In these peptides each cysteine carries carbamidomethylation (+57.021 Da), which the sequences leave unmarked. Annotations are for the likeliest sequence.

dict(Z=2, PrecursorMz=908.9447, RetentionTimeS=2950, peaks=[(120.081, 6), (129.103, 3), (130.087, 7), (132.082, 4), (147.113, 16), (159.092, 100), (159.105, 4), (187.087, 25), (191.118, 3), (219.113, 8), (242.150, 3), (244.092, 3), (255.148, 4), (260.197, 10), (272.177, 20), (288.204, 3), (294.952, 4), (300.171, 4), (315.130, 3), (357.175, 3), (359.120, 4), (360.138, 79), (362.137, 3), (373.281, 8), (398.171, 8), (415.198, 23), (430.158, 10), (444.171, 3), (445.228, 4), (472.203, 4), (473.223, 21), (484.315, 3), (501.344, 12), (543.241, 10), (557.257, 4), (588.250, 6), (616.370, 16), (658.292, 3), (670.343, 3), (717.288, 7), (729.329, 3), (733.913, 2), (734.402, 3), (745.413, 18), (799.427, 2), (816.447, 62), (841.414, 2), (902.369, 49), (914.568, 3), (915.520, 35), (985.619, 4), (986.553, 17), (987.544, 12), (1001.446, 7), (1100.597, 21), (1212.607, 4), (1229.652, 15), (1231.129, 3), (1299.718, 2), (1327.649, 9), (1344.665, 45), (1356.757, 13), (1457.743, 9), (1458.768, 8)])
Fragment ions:
  147.113 y1
  260.197 y2
  373.281 y3
  501.344 y4
  616.370 y5
  745.413 y6
  816.447 y7
  915.520 y8
  986.553 y9
  1100.597 y10
  1229.652 y11
  1344.665 y12
  1457.743 y13
  360.138 b2
  473.223 b3
  588.250 b4
  717.288 b5
  902.369 b7
  1001.446 b8
  129.103 y1-H2O
  130.087 y1-NH3
  484.315 y4-NH3
  799.427 y7-NH3
  1212.607 y11-NH3
  1327.649 y12-NH3
  445.228 a3
  242.150 QL internal
  244.092 EN internal
  272.177 WI-CO internal
  300.171 WI internal
  315.130 ENA internal
  357.175 DQL internal
  359.120 DEN internal
  415.198 WID internal
  430.158 DENA internal
  444.171 AEDQ internal
  472.203 IDEN internal
  159.092 imm W
Suggested sequence: (ac)-MWIDENAVAEDQLIK
Estimated confidence: 99%
Lower-ranked matches: nothing close
Modified residues: acetylation on the N-terminus; Backbone bonds with an ion: 13 of 14; Organism: Homo sapiens; Neutral mass: 1815.875 Da

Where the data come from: Material from Homo sapiens was analysed. How were the ions fragmented? By HCD.